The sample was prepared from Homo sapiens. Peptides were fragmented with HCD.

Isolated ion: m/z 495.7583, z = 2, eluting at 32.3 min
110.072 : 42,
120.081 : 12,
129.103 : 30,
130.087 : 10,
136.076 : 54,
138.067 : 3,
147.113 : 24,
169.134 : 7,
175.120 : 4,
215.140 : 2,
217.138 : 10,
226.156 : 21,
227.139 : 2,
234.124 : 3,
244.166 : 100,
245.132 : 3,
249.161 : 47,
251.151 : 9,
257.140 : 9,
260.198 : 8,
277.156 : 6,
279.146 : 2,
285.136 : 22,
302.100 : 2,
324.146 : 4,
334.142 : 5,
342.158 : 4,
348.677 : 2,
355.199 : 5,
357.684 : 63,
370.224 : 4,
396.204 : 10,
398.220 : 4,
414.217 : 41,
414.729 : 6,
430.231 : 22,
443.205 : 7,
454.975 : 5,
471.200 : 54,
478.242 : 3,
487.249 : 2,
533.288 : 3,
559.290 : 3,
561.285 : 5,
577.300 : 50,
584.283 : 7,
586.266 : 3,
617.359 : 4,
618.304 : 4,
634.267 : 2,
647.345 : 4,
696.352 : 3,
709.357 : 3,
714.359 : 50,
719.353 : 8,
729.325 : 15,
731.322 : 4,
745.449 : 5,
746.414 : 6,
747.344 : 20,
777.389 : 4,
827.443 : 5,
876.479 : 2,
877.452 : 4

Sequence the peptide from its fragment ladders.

The neutral mass is 989.502 Da for the 2+ precursor at m/z 495.7583.

For the y series, read from the C-terminus and start from water plus a proton (19.018):
y1 147.113: +128.095 = K
y2 244.166: +97.053 = P
y ion 430.231: +186.065 = perhaps W, or A + D, or E + G (order unknown)
y ion 577.300: +147.069 = F
y ion 714.359: +137.059 = H
y ion 827.443: +113.084 = L/I
Gap from the last y ion to MH+: 163.07 = Y

b series | from N-terminus | start H+ (1.007):
b2 277.156: +276.149 = perhaps L/I + Y (order unknown)
b3 414.217: +137.061 = H
b4 561.285: +147.068 = F
b5 618.304: +57.019 = G
b6 747.344: +129.040 = E
What remains between the final b ion and the whole peptide (MH+, less water)? 225.15 = perhaps K + P (order unknown)

Answer: the peptide is YLHFGEPK, with calculated mass 989.497 Da. The masses do not tell L from I, so that choice is not read from the ladders.

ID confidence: 0.99
Interpreted peaks: {"147.113": "y1+", "244.166": "y2+", "430.231": "y4+", "577.300": "y5+", "714.359": "y6+", "357.684": "y6++", "827.443": "y7+", "277.156": "b2+", "414.217": "b3+", "561.285": "b4+", "618.304": "b5+", "747.344": "b6+", "129.103": "y1-H2O+", "130.087": "y1-NH3+", "226.156": "y2-H2O+", "227.139": "y2-NH3+", "355.199": "y3-H2O+", "559.290": "y5-H2O+", "696.352": "y6-H2O+", "348.677": "y6-H2O++", "396.204": "b3-H2O+", "249.161": "a2+", "533.288": "a4+", "719.353": "a6+", "487.249": "precursor-NH3++", "251.151": "int(LH)", "257.140": "int(HF-CO)", "285.136": "int(HF)", "334.142": "int(FGE)", "342.158": "int(HFG)", "398.220": "int(LHF)", "471.200": "int(HFGE)", "110.072": "Imm-H", "120.081": "Imm-F", "136.076": "Imm-Y"}